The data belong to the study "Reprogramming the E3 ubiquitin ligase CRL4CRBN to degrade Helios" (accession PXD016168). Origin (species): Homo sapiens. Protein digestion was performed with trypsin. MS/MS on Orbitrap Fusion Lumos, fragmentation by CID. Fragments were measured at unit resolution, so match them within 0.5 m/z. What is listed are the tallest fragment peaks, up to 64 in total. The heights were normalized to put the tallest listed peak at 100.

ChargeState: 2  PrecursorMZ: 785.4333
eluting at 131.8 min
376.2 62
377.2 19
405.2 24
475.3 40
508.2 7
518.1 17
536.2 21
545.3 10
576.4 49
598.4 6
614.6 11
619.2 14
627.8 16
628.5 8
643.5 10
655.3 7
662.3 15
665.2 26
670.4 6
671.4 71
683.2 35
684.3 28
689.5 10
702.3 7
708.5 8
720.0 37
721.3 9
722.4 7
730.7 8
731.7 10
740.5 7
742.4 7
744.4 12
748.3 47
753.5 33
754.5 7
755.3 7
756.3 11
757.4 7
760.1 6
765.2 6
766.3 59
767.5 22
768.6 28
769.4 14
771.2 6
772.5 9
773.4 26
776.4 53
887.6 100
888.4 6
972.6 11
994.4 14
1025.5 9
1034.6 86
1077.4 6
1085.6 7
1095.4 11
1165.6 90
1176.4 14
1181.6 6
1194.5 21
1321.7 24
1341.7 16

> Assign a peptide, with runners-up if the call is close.
TM(+15.99)GVMFTPLTVK(+229.16) - confident

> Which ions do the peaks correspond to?
376.2 = y1, 405.2 = b4, 475.3 = y2, 508.2 = a5, 518.1 = b5-H2O or y7^2, 536.2 = b5, 576.4 = y3, 655.3 = a6, 665.2 = b6-H2O, 683.2 = b6, 689.5 = y4, 756.3 = a7, 766.3 = b7-H2O, 767.5 = b7-H2O iso1, 768.6 = y5-H2O, 776.4 = prec-H2O^2, 887.6 = y6, 888.4 = y6 iso1, 994.4 = b9, 1034.6 = y7, 1077.4 = b10-H2O, 1095.4 = b10, 1165.6 = y8, 1176.4 = b11-H2O, 1194.5 = b11, 1321.7 = y10

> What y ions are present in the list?
y1, y2, y3, y4, y6, y7, y8 and y10.

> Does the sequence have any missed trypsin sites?
No missed sites.

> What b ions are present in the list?
b4, b5, b6, b9, b10 and b11.